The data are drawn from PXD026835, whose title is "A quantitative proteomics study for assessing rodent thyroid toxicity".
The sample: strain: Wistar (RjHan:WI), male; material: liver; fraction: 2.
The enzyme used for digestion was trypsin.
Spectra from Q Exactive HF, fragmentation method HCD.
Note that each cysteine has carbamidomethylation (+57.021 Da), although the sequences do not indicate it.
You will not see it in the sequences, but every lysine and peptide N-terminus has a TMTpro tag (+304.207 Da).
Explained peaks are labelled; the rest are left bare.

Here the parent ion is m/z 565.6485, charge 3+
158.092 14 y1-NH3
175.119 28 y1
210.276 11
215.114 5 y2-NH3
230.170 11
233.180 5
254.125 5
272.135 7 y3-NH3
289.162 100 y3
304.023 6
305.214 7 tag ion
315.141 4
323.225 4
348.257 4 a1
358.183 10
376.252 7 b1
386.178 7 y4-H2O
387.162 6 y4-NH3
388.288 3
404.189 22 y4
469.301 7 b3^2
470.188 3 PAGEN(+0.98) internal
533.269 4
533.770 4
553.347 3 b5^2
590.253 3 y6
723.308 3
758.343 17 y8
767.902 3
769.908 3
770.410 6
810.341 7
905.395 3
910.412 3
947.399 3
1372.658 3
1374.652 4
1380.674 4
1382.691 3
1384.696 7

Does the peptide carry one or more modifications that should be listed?
Yes: deamidation on N8.

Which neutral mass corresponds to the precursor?
First m/z − 1.00728, then × 3: 1693.924 Da.

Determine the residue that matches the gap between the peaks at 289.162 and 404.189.
Between the peaks lies a gap of 115.027, matching asparagine (N) with deamidation, for which the residue mass is 115.027.

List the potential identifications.
1. AKEPAGEN(+0.98)GGR: 0.99